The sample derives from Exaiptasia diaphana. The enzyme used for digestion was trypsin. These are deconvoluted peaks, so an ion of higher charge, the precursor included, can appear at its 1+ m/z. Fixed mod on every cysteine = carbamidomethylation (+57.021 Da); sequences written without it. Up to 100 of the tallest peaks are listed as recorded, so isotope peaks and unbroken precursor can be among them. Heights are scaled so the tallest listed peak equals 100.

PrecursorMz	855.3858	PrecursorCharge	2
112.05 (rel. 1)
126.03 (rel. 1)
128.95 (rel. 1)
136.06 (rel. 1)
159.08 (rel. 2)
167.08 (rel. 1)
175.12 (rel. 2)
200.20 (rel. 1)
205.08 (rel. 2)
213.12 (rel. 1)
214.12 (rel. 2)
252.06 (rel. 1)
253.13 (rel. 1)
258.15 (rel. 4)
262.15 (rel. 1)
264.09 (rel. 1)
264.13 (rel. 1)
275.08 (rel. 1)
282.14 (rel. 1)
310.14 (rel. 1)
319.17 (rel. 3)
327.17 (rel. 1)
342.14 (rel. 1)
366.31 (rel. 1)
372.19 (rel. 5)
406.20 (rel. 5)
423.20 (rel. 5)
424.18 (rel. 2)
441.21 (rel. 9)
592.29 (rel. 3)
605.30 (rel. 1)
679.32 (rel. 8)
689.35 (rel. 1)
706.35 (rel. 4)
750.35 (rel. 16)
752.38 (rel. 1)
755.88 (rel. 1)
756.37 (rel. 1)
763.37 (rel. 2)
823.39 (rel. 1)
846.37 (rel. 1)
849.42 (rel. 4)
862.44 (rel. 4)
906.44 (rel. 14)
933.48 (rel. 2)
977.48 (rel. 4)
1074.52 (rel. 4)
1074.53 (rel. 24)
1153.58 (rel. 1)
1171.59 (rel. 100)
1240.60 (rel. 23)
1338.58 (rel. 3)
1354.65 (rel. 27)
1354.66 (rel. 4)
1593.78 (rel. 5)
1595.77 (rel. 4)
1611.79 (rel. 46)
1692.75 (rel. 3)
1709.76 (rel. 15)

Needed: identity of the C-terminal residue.
Arginine, R.

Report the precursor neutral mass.
1708.757 Da, calculated as (m/z − 1.00728) × 2.

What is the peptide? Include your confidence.
TGVNS[Phospho]PPAGVASWSGSR
Estimated probability: 99%

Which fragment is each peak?
b2 at 159.08, y1 at 175.12, int(VN) at 214.12, b3 at 258.15, y2 at 262.15, y3 at 319.17, b4 at 372.19, y4 at 406.20, b5-H3PO4 at 441.21, y5 at 592.29, y6 at 679.32, b8-H3PO4 at 706.35, y7 at 750.35, y16-H3PO4^2 at 755.88, b9-H3PO4 at 763.37, y8 at 849.42, b10-H3PO4 at 862.44, y9 at 906.44, b11-H3PO4 at 933.48, y10 at 977.48, y11 at 1074.53, y12-H2O at 1153.58, y12 at 1171.59, y13-H3PO4 at 1240.60, y13 at 1338.58, y14-H3PO4 at 1354.65, precursor at 1709.76

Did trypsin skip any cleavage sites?
Zero.

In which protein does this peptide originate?
TEA domain-containing protein (A0A913WTQ2), residues 210 to 226.

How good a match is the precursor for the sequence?
Expected m/z 855.3858; deviation 0.0 ppm.

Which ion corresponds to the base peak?
m/z 1171.59, ion y12, the last 12 residues (PPAGVASWSGSR), charge 1+.